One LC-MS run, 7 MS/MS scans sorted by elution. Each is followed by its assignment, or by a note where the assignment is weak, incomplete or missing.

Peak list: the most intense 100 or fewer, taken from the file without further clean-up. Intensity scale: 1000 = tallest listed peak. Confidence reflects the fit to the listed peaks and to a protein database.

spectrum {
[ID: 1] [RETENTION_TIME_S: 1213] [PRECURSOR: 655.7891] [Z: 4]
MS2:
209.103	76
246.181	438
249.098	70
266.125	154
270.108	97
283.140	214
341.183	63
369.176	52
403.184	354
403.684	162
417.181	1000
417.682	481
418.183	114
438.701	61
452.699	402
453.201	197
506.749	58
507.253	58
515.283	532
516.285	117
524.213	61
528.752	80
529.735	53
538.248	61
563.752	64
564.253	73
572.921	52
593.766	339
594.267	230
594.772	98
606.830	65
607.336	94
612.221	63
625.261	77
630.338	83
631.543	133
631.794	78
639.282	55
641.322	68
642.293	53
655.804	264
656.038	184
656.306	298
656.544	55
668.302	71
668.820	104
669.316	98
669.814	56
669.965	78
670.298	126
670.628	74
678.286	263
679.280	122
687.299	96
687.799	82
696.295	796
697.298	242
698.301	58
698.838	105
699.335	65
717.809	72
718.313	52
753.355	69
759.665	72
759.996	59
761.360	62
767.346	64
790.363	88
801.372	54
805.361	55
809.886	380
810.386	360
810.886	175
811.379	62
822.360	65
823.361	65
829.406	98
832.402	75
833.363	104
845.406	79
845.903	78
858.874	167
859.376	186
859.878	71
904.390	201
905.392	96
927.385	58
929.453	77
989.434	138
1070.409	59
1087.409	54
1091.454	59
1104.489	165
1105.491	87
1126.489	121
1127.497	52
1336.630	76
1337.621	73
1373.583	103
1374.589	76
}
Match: HQEETAHAPGQPLHC[Carbamidomethyl]STGS[Phospho]PGDVK
ID confidence: high
Could also be: HQEETAHAPGQPLHC[Carbamidomethyl]ST[Phospho]GSPGDVK (very low)
Same sequence; the site is what is uncertain.
Monoisotopic mass: 2619.1173 Da; Error: +3.8 ppm; Backbone bonds with an ion: 14 of 23; Residues whose order the peaks leave open: H1-Q2, P9-G10, S16-S19, P20-D22, V23-K24
Peak assignments for the leading candidate:
internal AH: 209.103
y2: 246.181
b2-NH3: 249.098
b2: 266.125
internal PGD: 270.108
internal PGQ: 283.140
internal PGDV: 369.176
b7(2+): 417.181
b7(2+) 13C: 417.682
b7(2+) 13C2: 418.183
b8(2+): 452.699
b8(2+) 13C: 453.201
y5: 515.283
y5 13C: 516.285
b4: 524.213
b10(2+): 529.735
y11-H3PO4(2+): 563.752
y11-H3PO4(2+) 13C: 564.253
y16(3+): 572.921
b11(2+): 593.766
b11(2+) 13C: 594.267
b11(2+) 13C2: 594.772
b5: 625.261
internal PGQPLH: 630.338
y7-H3PO4: 641.322
b12(2+): 642.293
a6: 668.302
y13-H3PO4(2+): 668.820
y13-H3PO4(2+) 13C: 669.316
y13-H3PO4(2+) 13C2: 669.814
b6-H2O: 678.286
b6-NH3: 679.280
b6: 696.295
b6 13C: 697.298
b6 13C2: 698.301
b13(2+): 698.838
b13(2+) 13C: 699.335
y13(2+): 717.809
y13(2+) 13C: 718.313
y15-H3PO4(2+): 761.360
a7: 805.361
y16-H3PO4(2+): 809.886
y16-H3PO4(2+) 13C: 810.386
y16-H3PO4(2+) 13C2: 810.886
y9-H3PO4: 829.406
b7: 833.363
y17-H3PO4(2+): 845.406
y17-H3PO4(2+) 13C: 845.903
y16(2+): 858.874
y16(2+) 13C: 859.376
y16(2+) 13C2: 859.878
b8: 904.390
b8 13C: 905.392
y9: 927.385
y10-H3PO4: 989.434
y10: 1087.409
y21-H2O(2+): 1104.489
y11-H3PO4: 1126.489
y11-H3PO4 13C: 1127.497
y13-H3PO4: 1336.630

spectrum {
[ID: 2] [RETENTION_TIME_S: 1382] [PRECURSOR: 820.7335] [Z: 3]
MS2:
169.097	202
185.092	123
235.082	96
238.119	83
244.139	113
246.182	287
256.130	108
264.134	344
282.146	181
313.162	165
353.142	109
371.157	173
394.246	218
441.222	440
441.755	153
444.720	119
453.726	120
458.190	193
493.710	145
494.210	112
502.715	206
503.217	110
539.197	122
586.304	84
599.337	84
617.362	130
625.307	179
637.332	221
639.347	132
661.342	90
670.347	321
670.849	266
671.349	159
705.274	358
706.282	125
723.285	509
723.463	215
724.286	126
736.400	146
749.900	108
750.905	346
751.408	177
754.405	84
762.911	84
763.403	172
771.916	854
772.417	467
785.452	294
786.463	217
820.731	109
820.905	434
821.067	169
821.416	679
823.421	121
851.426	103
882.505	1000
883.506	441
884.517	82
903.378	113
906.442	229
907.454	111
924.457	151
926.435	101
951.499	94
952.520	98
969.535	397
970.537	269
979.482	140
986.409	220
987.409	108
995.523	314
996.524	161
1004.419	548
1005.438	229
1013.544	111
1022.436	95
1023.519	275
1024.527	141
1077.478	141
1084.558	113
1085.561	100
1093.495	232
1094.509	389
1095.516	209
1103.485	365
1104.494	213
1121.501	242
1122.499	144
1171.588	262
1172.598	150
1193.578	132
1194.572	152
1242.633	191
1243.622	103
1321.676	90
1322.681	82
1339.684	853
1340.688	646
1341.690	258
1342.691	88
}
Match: RSS[Phospho]QPSPTTVPASDSPPAKQDVK
ID confidence: moderate
Could also be: RS[Phospho]SQPSPTTVPASDSPPAKQDVK (very low)
Same sequence; the site is what is uncertain.
Peak assignments for the leading candidate:
internal PA: 169.097
internal PS: 185.092
internal PAS-H2O: 238.119
b2: 244.139
y2: 246.182
internal PAS: 256.130
internal PSP-H2O: 264.134
internal PSP: 282.146
b3-H3PO4: 313.162
b6-H2O(2+): 353.142
internal PASD: 371.157
internal PPAK: 394.246
b4-H3PO4: 441.222
y8(2+): 441.755
internal PASDS: 458.190
b9-H2O(2+): 502.715
b9-H2O(2+) 13C: 503.217
b4: 539.197
y11(2+): 586.304
y5: 617.362
b6-H3PO4: 625.307
internal PPAKQD: 637.332
internal PAKQDV: 639.347
y13-H2O(2+): 661.342
y13(2+): 670.347
y13(2+) 13C: 670.849
y13(2+) 13C2: 671.349
b6-H2O: 705.274
b6-H2O 13C: 706.282
b6: 723.285
b6 13C: 724.286
y7: 785.452
p(3+): 820.731
p(3+) 13C: 821.067
y8: 882.505
y8 13C: 883.506
y8 13C2: 884.517
b8-H2O: 903.378
b9-H3PO4: 924.457
y9-NH3: 952.520
y9: 969.535
y9 13C: 970.537
b9-H2O: 1004.419
b9: 1022.436
b10-H3PO4: 1023.519
b10-H3PO4 13C: 1024.527
y10: 1084.558
y10 13C: 1085.561
b10-H2O: 1103.485
b10-H2O 13C: 1104.494
b10: 1121.501
b10 13C: 1122.499
y11: 1171.588
y11 13C: 1172.598
y12: 1242.633
y13-H2O: 1321.676
y13-H2O 13C: 1322.681
y13: 1339.684
y13 13C: 1340.688
y13 13C2: 1341.690
y13 13C3: 1342.691

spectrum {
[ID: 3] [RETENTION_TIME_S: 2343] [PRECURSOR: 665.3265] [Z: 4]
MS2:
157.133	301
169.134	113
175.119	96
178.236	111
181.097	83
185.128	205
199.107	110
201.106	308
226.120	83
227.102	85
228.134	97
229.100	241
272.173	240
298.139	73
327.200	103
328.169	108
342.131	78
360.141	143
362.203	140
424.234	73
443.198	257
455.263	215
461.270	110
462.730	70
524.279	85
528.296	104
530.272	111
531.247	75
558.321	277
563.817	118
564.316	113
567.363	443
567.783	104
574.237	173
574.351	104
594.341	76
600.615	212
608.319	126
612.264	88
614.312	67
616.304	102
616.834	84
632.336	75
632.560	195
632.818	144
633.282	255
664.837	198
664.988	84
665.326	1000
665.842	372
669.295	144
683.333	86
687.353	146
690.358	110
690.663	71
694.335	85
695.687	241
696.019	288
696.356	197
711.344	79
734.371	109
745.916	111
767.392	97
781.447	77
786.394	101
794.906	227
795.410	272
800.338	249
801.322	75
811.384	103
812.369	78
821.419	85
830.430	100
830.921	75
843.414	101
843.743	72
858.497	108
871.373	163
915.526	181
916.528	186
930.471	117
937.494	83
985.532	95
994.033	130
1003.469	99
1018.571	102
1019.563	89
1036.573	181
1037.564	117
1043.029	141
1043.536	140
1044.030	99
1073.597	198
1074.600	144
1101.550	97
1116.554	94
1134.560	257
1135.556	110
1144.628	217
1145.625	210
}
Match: MPMVDPEAQAPTKQPPKSS[Phospho]PNTVK
ID confidence: moderate
Could also be: MPMVDPEAQAPTKQPPKS[Phospho]SPNTVK (very low)
Same sequence; the site is what is uncertain.
Peak assignments for the leading candidate:
a2: 201.106
b2: 229.100
internal PEA: 298.139
internal PMV: 328.169
b3-H2O: 342.131
b3: 360.141
internal PMVD: 443.198
internal PTKQ: 455.263
y4: 461.270
y14(3+): 530.272
y5: 558.321
y10(2+): 567.783
b5: 574.237
b17(3+): 616.304
y23(4+): 632.560
p(4+): 665.326
internal PMVDPE: 669.295
y12-NH3(2+): 687.353
y19(3+): 695.687
y19(3+) 13C: 696.019
y19(3+) 13C2: 696.356
y14-H3PO4(2+): 745.916
y15-H3PO4(2+): 781.447
y14-NH3(2+): 786.394
y14(2+): 794.906
y14(2+) 13C: 795.410
b7: 800.338
b15(2+): 811.384
y7: 812.369
y15-H2O(2+): 821.419
y15(2+): 830.430
b8: 871.373
y19-H3PO4(2+): 994.033
y10-H3PO4: 1036.573
y19(2+): 1043.029
y19(2+) 13C: 1043.536
y19(2+) 13C2: 1044.030
y10-H2O: 1116.554
y10: 1134.560
y10 13C: 1135.556
Probable co-eluting peptide: AIAGTGANVIVTGGK/2 at m/z 664.88, with b2 185.128, y4 362.203, y10 915.526, y12 1073.597, y13 1144.628

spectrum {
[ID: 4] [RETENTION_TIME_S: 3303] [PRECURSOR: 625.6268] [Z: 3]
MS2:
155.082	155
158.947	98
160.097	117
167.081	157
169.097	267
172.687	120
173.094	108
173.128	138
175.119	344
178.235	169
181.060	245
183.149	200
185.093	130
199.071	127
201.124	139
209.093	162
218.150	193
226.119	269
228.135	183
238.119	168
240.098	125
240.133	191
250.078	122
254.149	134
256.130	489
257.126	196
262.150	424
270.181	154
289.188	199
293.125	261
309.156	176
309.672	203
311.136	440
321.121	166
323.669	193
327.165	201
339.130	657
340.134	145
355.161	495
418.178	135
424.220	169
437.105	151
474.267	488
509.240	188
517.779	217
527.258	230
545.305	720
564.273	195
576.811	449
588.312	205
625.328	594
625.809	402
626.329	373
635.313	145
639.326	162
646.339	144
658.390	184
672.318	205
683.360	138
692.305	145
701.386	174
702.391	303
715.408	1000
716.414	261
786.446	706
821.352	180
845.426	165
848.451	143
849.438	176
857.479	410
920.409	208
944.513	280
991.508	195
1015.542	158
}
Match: [Gln->pyro-Glu]-QSS[Phospho]APASPAASAAGLAGQAAK
ID confidence: low
Could also be: [Gln->pyro-Glu]-QSSAPAS[Phospho]PAASAAGLAGQAAK (very low); [Gln->pyro-Glu]-QS[Phospho]SAPASPAASAAGLAGQAAK (very low)
Same sequence; the site is what is uncertain.
Peak assignments for the leading candidate:
b2-H2O: 181.060
b2: 199.071
y2-NH3: 201.124
y2: 218.150
internal PAS-H2O: 238.119
internal APA: 240.133
internal PAS: 256.130
internal AGQ: 257.126
y3: 289.188
internal APAS: 327.165
b4-H3PO4: 339.130
b4-H3PO4 13C: 340.134
internal PASPA: 424.220
b4: 437.105
y5: 474.267
y6: 545.305
y7: 658.390
y8: 715.408
y8 13C: 716.414
y9: 786.446
y10: 857.479
b11-H3PO4: 920.409
y11: 944.513
y12: 1015.542

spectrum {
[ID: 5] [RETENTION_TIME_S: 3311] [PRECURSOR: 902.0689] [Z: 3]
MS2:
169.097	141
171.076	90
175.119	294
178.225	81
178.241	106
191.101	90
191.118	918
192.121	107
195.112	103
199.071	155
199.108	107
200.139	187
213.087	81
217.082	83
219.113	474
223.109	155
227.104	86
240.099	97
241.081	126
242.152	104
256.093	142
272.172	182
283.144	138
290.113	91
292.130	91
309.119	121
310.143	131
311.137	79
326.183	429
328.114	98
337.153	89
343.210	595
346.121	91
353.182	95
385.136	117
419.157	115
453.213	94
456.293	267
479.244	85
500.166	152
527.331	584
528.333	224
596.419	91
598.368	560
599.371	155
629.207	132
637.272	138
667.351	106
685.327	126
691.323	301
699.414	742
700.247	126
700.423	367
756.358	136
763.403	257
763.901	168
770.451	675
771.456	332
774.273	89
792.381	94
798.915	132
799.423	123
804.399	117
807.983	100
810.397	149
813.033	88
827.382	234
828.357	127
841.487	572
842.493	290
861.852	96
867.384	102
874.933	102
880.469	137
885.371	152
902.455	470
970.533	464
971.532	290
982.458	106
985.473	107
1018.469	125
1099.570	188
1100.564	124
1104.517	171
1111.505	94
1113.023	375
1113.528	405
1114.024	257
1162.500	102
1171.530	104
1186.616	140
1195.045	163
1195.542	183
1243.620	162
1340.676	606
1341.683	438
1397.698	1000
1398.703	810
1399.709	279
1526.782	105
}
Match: AFYGS[Phospho]EEDEAKGPGSEEAATAALPAR
ID confidence: very high
Monoisotopic mass: 2703.1701 Da; Error: +5.4 ppm; Backbone bonds with an ion: 18 of 25; Residues whose order the peaks leave open: A1-F2, Y3-E6, E7-E9, P24-A25
Peak assignments:
internal PA: 169.097
y1: 175.119
a2: 191.118
a2 13C: 192.121
internal SE-H2O: 199.071
internal AK: 200.139
internal SE: 217.082
b2: 219.113
internal FY-CO: 283.144
internal FY: 311.137
y3-NH3: 326.183
y3: 343.210
y4: 456.293
y5: 527.331
y5 13C: 528.333
y6: 598.368
y6 13C: 599.371
y7: 699.414
y7 13C: 700.423
y16(2+): 763.403
y16(2+) 13C: 763.901
y8: 770.451
y8 13C: 771.456
y17(2+): 798.915
y17(2+) 13C: 799.423
y9: 841.487
y9 13C: 842.493
y10: 970.533
y10 13C: 971.532
y20(2+): 985.473
y11: 1099.570
y11 13C: 1100.564
y23-H3PO4(2+): 1113.023
y23-H3PO4(2+) 13C: 1113.528
y23-H3PO4(2+) 13C2: 1114.024
y12: 1186.616
y13: 1243.620
y14: 1340.676
y14 13C: 1341.683
y15: 1397.698
y15 13C: 1398.703
y15 13C2: 1399.709

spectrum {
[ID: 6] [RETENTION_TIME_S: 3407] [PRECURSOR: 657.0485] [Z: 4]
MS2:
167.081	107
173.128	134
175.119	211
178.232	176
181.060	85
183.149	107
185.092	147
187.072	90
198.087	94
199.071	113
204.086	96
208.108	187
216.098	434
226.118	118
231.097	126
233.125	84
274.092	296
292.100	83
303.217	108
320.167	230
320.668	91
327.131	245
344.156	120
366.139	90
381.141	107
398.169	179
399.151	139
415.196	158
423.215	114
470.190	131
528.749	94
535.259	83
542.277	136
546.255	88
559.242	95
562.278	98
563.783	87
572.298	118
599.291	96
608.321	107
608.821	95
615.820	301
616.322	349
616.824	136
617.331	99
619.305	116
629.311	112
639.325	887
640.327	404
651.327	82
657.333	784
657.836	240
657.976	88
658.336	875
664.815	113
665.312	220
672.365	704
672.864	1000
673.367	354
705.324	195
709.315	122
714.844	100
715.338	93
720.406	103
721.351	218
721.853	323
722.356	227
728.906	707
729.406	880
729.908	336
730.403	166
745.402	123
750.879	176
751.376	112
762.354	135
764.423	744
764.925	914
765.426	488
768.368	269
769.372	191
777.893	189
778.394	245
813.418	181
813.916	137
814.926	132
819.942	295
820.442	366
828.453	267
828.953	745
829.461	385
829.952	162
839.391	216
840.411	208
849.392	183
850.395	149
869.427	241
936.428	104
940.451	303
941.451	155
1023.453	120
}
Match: ETAAAHQASSS[Phospho]PPIDAATAEPYGFR
ID confidence: low
Could also be: ETAAAHQASS[Phospho]SPPIDAATAEPYGFR (very low); ETAAAHQAS[Phospho]SSPPIDAATAEPYGFR (very low)
Same sequence; the site is what is uncertain.
Peak assignments for the leading candidate:
y1: 175.119
b2: 231.097
y5(2+): 320.167
y5(2+) 13C: 320.668
y4: 542.277
y11(2+): 599.291
y5: 639.325
y5 13C: 640.327
b7: 709.315
b8-H2O: 762.354
y6: 768.368
y6 13C: 769.372
y7: 839.391
b9-H2O: 849.392
b9-H2O 13C: 850.395
b10-H2O: 936.428
y8: 940.451
y8 13C: 941.451
b11-H3PO4: 1023.453

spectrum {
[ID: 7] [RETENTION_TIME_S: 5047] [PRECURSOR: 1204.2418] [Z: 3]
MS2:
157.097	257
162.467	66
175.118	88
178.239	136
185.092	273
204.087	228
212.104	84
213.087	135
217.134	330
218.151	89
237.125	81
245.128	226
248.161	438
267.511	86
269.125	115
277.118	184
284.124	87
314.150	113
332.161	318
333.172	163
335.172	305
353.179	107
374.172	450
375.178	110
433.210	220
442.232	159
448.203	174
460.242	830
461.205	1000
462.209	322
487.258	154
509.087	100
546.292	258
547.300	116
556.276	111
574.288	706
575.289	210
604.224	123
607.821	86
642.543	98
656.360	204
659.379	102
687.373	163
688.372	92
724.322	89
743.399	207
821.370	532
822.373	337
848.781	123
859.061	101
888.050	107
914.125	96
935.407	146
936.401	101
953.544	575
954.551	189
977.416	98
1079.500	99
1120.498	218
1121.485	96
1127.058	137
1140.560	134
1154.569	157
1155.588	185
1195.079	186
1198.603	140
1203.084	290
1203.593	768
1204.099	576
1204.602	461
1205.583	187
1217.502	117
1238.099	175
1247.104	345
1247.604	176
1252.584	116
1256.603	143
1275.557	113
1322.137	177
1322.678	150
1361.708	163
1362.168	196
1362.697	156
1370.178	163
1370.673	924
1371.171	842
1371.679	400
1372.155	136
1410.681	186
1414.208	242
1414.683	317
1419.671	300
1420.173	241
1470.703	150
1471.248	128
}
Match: SPFEIISPPAS[Phospho]PPEMTGQRVPSAPGQESPVPDTK
ID confidence: low
Could also be: SPFEIISPPASPPEMTGQRVPS[Phospho]APGQESPVPDTK (very low); SPFEIISPPASPPEMT[Phospho]GQRVPSAPGQESPVPDTK (very low)
Same sequence; the site is what is uncertain.
Peak assignments for the leading candidate:
a2: 157.097
b2: 185.092
y2: 248.161
b3-H2O: 314.150
b3: 332.161
internal PFE: 374.172
internal PFE 13C: 375.178
a4: 433.210
y4-H2O: 442.232
y4: 460.242
b4: 461.205
b4 13C: 462.209
internal PFEI: 487.258
a5: 546.292
a5 13C: 547.300
b5-H2O: 556.276
b5: 574.288
b5 13C: 575.289
y6: 656.360
a6: 659.379
b6: 687.373
b6 13C: 688.372
y7: 743.399
y11: 1154.569
y27-H3PO4(2+): 1370.178

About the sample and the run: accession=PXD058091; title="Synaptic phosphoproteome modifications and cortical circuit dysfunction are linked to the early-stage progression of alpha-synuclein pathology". Sample organism: Mus musculus. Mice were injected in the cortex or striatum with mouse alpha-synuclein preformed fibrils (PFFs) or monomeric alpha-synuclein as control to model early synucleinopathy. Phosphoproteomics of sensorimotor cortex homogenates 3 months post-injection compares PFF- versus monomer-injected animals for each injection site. Recorded for this sample: strain: C57; material: sensorimotor cortex homogenate; treatment: monomeric alpha-synuclein (control); time: 3 months post-injection; extract: phosphopeptide enrichment (PolyMAC). The digest was prepared with trypsin. The peptide ions were fragmented by HCD; the mass spectrometer was Orbitrap Fusion Lumos.